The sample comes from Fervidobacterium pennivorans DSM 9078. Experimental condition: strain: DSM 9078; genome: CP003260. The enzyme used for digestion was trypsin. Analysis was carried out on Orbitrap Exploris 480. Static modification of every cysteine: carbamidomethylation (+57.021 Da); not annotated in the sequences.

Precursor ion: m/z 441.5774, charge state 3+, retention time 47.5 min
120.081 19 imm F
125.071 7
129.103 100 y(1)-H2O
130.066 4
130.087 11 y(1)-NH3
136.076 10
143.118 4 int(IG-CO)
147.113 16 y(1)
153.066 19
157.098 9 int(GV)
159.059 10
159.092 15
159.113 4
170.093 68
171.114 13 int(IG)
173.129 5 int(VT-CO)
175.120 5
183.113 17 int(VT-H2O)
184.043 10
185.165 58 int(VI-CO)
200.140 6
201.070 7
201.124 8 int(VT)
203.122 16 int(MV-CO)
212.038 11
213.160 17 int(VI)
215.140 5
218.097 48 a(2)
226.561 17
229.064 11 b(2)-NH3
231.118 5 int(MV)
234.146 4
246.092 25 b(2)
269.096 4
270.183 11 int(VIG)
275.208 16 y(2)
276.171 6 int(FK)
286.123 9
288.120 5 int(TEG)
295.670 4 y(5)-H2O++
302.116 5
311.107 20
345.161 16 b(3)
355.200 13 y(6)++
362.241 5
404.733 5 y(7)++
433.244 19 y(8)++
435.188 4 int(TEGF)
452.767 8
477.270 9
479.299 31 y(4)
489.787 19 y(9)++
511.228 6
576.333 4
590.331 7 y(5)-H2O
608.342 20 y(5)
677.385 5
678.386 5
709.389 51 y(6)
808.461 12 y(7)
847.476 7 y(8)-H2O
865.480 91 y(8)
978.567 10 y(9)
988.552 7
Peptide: NMVIGVTEGFKK, 99%
Mods: none
Intensity explained: 72%
Backbone bonds with an ion: 9 of 11
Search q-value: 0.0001
Protein: Large ribosomal subunit protein uL6 (rplF, H9UD82)
Protein positions: 81-92
Organism: Fervidobacterium pennivorans
Measured neutral mass: 1321.710 Da
Order not fixed by the main ion series: N1-M2, G9-F10
Probable second peptide in the scan: QVWDLTVDKSK/3 at m/z 440.24, with 234.146 is y(2) | 362.241 is y(3) | 477.270 is y(4) | 576.333 is y(5) | 677.385 is y(6)